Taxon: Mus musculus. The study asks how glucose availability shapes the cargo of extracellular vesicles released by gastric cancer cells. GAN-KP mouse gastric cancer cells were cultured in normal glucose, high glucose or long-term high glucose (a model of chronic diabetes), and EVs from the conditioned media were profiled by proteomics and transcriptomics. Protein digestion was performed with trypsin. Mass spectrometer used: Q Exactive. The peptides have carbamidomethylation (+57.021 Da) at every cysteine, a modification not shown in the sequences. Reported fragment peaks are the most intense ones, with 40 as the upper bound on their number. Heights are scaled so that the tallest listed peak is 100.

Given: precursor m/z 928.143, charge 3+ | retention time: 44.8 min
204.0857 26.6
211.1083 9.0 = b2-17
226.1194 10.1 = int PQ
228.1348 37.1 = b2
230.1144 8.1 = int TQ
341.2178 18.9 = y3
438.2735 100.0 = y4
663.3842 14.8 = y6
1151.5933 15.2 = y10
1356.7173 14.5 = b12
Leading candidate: VQVKDDQDTILTQFCVQTPQPPPK
How sure: 0.90
PTMs: only the fixed ones
Molecular formula: C122H196N32O40S
Calculated mass: 2781.4007 Da
Intensity explained: 90%
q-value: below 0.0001
From protein: SH3 domain-binding protein 4 (Sh3bp4, Q921I6)
Residues: 590-613
Measured neutral mass: 2781.407 Da